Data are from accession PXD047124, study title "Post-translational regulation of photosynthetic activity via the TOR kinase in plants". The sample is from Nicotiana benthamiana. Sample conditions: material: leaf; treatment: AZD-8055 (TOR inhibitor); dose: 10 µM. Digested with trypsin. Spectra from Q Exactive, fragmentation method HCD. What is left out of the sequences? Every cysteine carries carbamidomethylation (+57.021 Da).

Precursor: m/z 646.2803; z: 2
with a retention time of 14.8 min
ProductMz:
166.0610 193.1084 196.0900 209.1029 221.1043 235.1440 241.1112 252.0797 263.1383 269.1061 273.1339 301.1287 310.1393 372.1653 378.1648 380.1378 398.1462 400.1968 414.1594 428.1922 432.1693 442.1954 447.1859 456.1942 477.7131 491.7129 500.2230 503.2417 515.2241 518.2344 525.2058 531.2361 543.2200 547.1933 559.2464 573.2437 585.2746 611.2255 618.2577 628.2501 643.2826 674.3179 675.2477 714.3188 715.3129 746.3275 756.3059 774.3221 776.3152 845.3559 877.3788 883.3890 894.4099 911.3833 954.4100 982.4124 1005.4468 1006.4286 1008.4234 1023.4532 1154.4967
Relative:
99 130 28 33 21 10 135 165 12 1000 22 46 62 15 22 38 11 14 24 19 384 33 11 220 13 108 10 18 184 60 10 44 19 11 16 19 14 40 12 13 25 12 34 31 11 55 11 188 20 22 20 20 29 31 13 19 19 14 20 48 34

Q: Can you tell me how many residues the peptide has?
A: Its length is 11 residues.

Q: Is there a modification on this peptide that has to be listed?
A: No modifications to list.

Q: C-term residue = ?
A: Residue: glutamine (Q).

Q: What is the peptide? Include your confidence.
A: {"HMEGYGVHAYQ": "almost certain"}

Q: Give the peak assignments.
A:
HA internal	209.1029
a2	241.1112
b2	269.1061
y2	310.1393
HAY internal	372.1653
b3-H2O	380.1378
b3	398.1462
b8-H2O²⁺	447.1859
b8²⁺	456.1942
b9²⁺	491.7129
y4-H2O	500.2230
y4	518.2344
b10²⁺	573.2437
y6	674.3179
b6	675.2477
a7	746.3275
b7-H2O	756.3059
b7	774.3221
y8-NH3	877.3788
a8	883.3890
y8	894.4099
b8	911.3833
b9	982.4124
y9-H2O	1005.4468
y9-NH3	1006.4286
y9	1023.4532
y10	1154.4967

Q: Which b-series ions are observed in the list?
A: b2, b3, b6, b7, b8, b9 and b10.

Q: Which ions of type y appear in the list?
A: y2, y4, y6, y8, y9 and y10.

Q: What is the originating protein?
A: Catalase isozyme 1 (CAT-1, P49319, Nicotiana tabacum), residues 201 to 211 (not unique: other genes encoding it, 3).